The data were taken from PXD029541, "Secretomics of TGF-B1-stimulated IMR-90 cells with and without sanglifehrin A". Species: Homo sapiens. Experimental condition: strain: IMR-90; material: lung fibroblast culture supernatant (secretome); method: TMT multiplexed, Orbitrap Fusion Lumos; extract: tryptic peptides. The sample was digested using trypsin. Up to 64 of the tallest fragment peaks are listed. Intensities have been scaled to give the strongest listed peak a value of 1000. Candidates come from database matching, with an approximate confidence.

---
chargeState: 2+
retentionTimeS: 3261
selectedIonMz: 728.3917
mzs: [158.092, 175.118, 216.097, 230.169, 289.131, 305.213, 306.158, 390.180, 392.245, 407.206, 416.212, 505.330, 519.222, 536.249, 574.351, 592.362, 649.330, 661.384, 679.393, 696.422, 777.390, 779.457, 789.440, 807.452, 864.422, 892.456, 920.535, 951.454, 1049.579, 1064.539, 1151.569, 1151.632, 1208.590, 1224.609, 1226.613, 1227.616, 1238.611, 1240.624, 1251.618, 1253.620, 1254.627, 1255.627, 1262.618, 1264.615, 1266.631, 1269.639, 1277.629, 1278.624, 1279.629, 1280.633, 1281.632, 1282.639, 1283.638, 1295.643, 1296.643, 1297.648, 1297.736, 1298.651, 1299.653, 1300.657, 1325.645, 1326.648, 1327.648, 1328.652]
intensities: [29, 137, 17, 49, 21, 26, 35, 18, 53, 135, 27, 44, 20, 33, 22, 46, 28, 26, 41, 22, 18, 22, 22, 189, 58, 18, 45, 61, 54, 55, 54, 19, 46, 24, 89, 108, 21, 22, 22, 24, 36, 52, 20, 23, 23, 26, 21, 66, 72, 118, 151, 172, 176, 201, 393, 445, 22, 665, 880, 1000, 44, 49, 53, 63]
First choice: (+304.21)-SLSSQIETMR (99%)
Modifications: a TMTpro tag on the N-terminus
Chemical formula: C54[13C]7H107N15[15N]2O21S
Precursor error: -2.4 ppm
Bond coverage: 9 of 9
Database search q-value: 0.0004
Source protein: Collagen alpha-2(V) chain (COL5A2, P05997)
Position in protein: 1274-1283
Identified fragments:
  175.118 y1+
  306.158 y2+
  407.206 y3+
  536.249 y4+
  649.330 y5+
  777.390 y6+
  864.422 y7+
  951.454 y8+
  1064.539 y9+
  392.245 b1+
  505.330 b2+
  592.362 b3+
  679.393 b4+
  807.452 b5+
  920.535 b6+
  1049.579 b7+
  158.092 y1-NH3+
  289.131 y2-NH3+
  390.180 y3-NH3+
  519.222 y4-NH3+
  574.351 b3-H2O+
  661.384 b4-H2O+
  789.440 b5-H2O+
  779.457 a5+
  305.213 intact tag